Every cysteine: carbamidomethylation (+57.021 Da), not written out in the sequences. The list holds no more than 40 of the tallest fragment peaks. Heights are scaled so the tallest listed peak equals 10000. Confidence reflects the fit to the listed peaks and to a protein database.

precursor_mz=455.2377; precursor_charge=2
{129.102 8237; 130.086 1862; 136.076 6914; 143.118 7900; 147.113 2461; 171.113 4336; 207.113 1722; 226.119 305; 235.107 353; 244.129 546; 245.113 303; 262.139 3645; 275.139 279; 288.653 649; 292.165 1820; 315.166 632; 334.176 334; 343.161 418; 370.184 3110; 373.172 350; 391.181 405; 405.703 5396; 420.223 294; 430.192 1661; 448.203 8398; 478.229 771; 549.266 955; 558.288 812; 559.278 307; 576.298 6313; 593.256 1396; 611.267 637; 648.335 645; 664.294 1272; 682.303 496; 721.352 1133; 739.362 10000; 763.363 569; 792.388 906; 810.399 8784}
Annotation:
147.113,y1
262.139,y2
391.181,y3
448.203,y4
576.298,y5
288.653,y5^2
739.362,y6
370.184,y6^2
810.399,y7
405.703,y7^2
171.113,b2
334.176,b3
648.335,b6
763.363,b7
129.102,y1-H2O
130.086,y1-NH3
244.129,y2-H2O
245.113,y2-NH3
373.172,y3-H2O
430.192,y4-H2O
558.288,y5-H2O
559.278,y5-NH3
721.352,y6-H2O
792.388,y7-H2O
143.118,a2
207.113,internal-AY-CO
235.107,internal-AY
292.165,internal-YK
315.166,internal-KGE
420.223,internal-AYKG
478.229,internal-YKGE
136.076,immonium Y
Possible peptides: {"VAYKGEDK": "almost certain, 99%"}
Modifications: none; Elemental formula: C40H64N10O14; Intensity explained: 94%; Backbone bonds with an ion: 7 of 7; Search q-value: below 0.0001; Observed mass: 908.461 Da

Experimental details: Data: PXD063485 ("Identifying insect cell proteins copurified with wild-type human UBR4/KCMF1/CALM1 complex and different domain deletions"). Origin (species): Trichoplusia ni. Sample details: strain: High Five cells; material: purified recombinant human UBR4/KCMF1/CALM1 complex with copurified insect proteins; extract: HisTrap affinity and size-exclusion purification. The proteins were cleaved with trypsin. Spectra were recorded on Orbitrap Exploris 480 using HCD fragmentation.